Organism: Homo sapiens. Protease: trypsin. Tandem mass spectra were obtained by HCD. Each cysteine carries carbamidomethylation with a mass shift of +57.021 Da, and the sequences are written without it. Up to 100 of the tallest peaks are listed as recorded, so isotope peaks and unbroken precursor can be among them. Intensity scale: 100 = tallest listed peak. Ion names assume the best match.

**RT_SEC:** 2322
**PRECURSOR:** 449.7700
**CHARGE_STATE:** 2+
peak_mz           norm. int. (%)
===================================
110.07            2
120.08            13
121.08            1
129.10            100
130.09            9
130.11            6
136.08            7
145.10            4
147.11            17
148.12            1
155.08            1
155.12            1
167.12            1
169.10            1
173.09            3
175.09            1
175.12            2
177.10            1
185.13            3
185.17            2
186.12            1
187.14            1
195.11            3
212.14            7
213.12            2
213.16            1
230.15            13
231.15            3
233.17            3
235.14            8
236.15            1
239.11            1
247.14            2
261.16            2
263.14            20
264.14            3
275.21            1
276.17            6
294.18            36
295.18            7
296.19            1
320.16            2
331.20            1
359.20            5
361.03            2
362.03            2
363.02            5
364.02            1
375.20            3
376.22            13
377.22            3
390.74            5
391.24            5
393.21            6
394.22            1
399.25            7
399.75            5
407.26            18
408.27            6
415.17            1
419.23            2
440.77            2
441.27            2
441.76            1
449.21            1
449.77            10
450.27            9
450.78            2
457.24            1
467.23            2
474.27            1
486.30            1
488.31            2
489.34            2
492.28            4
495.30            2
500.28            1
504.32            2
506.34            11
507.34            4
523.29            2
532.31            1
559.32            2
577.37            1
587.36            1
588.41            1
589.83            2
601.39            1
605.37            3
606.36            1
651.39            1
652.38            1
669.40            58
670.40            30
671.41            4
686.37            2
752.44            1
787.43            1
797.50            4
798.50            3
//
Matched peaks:
120.08 → Imm-F
121.08 → Imm-F M+1
129.10 → y(1)-H2O
130.09 → y(1)-NH3
130.11 → y(1)-H2O M+1
136.08 → Imm-Y
147.11 → y(1)
148.12 → y(1) M+1
185.17 → int(VI-CO)
212.14 → b(2)-H2O
213.12 → b(2)-NH3
213.16 → int(VI)
230.15 → b(2)
231.15 → b(2) M+1
233.17 → int(IF-CO)
235.14 → int(YV-CO)
236.15 → int(YV-CO) M+1
261.16 → int(IF)
263.14 → int(YV)
264.14 → int(YV) M+1
276.17 → y(2)-H2O
294.18 → y(2)
295.18 → y(2) M+1
296.19 → y(2) M+2
375.20 → b(3)-H2O
376.22 → int(YVI)
377.22 → int(YVI) M+1
390.74 → y(6)-NH3^2+
391.24 → int(KYV)
393.21 → b(3)
394.22 → b(3) M+1
399.25 → y(6)^2+
399.75 → y(6)^2+ M+1
407.26 → y(3)
408.27 → y(3) M+1
440.77 → precursor-H2O^2+
449.77 → precursor^2+
450.27 → precursor^2+ M+1
450.78 → precursor^2+ M+2
474.27 → b(4)-H2O
492.28 → b(4)
504.32 → int(KYVI)
506.34 → y(4)
507.34 → y(4) M+1
523.29 → int(YVIF)
577.37 → a(5)
587.36 → b(5)-H2O
605.37 → b(5)
606.36 → b(5) M+1
669.40 → y(5)
670.40 → y(5) M+1
671.41 → y(5) M+2
752.44 → b(6)
797.50 → y(6)
798.50 → y(6) M+1
Suggested sequence: TKYVIFK (good)
PTMs: none; Molecular formula: C45H71N9O10; Mass error: -7.7 ppm; Cleavages seen: 6 of 6; Protein: Beta,beta-carotene 15,15'-dioxygenase (BCO1, Q9HAY6); Residues: 194-200; Stretches of unproven order: none